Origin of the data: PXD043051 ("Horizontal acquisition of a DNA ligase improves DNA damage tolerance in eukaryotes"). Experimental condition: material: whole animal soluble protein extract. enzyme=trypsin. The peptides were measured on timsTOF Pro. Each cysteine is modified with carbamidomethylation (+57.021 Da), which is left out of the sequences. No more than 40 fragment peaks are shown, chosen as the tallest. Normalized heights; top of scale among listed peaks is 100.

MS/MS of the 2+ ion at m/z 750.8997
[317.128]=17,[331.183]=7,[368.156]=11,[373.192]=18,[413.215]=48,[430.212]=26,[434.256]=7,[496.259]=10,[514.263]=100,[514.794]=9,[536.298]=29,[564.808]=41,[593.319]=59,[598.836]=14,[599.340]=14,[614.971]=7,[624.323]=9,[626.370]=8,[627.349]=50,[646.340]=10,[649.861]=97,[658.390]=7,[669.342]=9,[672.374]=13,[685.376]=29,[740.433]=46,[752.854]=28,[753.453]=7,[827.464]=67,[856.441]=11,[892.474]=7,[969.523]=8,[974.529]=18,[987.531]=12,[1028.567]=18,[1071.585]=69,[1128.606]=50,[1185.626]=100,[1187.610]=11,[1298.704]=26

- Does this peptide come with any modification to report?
  No, none.

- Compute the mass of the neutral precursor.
  1499.785 Da, i.e. (m/z − 1.00728) × 2.

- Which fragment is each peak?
  368.16 int. THE; 373.19 b4+; 413.22 y3+; 430.21 b5+; 496.26 y4-H2O+; 514.26 y4+; 536.30 y9++; 564.81 y10++; 593.32 y11++; 627.35 y5+; 649.86 y12++; 685.38 y13++; 740.43 y6+; 827.46 y7+; 856.44 b9-H2O+; 969.52 b10-H2O+; 974.53 y8+; 987.53 b10+; 1071.59 y9+; 1128.61 y10+; 1185.63 y11+; 1298.70 y12+

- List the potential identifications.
  MAIGGPFSLITHEK [99%]

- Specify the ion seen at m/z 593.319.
  That's y11++ at m/z 593.319, in other words the last 11 residues (GGPFSLITHEK), charge 2+.

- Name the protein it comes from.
  Thioredoxin domain-containing protein (BJG266_LOCUS2477, A0A813PCZ8, Adineta steineri), residues 333 to 346 (not unique: other genes encoding it, 6).